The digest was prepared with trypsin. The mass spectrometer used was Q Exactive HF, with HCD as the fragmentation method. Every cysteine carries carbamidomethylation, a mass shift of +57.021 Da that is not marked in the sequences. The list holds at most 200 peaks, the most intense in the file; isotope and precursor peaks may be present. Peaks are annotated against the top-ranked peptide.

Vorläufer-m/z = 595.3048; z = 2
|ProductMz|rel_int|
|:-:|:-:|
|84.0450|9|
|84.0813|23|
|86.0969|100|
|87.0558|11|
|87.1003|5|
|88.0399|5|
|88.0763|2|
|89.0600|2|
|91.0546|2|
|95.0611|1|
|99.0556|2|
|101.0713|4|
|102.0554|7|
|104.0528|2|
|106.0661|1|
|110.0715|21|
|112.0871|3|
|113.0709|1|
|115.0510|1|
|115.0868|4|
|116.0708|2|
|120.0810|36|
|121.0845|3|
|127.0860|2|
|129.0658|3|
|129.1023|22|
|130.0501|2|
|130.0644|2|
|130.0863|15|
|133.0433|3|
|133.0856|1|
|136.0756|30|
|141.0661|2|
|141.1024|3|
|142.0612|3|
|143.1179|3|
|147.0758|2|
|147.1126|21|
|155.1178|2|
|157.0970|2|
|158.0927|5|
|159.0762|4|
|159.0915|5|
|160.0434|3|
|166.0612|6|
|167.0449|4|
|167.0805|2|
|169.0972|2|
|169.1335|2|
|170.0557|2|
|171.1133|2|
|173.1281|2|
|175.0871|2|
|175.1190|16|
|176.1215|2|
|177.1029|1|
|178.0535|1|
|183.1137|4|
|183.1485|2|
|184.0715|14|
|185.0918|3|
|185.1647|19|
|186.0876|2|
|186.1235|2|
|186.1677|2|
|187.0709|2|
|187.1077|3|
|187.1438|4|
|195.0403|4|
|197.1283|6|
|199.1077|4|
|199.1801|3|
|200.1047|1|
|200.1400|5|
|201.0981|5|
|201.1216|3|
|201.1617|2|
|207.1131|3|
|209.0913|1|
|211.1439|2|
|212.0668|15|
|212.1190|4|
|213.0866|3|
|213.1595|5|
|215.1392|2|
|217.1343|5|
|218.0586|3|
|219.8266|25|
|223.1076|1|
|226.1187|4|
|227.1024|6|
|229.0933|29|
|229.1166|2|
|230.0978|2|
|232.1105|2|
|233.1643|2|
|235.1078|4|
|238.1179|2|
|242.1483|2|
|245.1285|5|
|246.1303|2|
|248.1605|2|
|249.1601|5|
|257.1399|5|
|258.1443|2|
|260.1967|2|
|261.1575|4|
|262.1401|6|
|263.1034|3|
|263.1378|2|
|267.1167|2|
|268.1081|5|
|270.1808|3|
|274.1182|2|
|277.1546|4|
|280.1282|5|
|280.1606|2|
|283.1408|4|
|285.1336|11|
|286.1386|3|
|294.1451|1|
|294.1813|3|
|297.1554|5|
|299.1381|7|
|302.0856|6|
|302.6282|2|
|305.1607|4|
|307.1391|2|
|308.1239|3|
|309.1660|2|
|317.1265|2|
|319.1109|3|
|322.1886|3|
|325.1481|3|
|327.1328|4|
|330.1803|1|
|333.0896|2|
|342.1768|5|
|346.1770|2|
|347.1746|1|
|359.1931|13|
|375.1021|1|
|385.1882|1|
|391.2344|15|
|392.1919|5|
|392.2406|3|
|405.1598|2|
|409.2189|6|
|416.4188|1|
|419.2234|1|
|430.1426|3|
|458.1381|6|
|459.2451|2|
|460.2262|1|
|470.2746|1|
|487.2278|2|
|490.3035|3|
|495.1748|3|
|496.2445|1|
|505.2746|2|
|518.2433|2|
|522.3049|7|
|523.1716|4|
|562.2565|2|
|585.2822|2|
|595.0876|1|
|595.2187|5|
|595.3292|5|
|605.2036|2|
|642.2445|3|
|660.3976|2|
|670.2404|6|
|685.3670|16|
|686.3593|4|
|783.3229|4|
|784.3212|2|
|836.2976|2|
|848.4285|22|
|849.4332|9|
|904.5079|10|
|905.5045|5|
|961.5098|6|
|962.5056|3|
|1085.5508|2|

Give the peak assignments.
y1 at 175.1190; y2 at 322.1886; y3 at 409.2189; y4 at 522.3049; y5 at 685.3670; y6 at 848.4285; y7 at 961.5098; b2 at 229.0933; b3 at 342.1768; y1-NH3 at 158.0927; y2-NH3 at 305.1607; y3-NH3 at 392.1919; y4-NH3 at 505.2746; b2-NH3 at 212.0668; b3-NH3 at 325.1481; b4-H2O at 487.2278; a1 at 87.0558; a2 at 201.0981; IS-CO internal at 173.1281; IS-H2O internal at 183.1137; IS internal at 201.1216; SF-CO internal at 207.1131; SF internal at 235.1078; IY-CO internal at 249.1601; IY internal at 277.1546; YY-CO internal at 299.1381; YY internal at 327.1328; imm L/I at 86.0969; imm R-NH3 at 112.0871; imm F at 120.0810; imm Y at 136.0756; imm L/I isotope at 87.1003; imm F isotope at 121.0845; y1 isotope at 176.1215; b2 isotope at 230.0978; y6 isotope at 849.4332; y7 isotope at 962.5056

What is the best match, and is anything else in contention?
NNIYYISFR, 0.99

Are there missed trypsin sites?
The peptide contains none.

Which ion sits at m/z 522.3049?
For m/z 522.3049, the assignment is y4: the last 4 residues (ISFR), charge 1+.

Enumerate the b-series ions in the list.
b2 and b3.

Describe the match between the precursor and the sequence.
The deviation from the calculated m/z of 595.3037 is +1.9 ppm.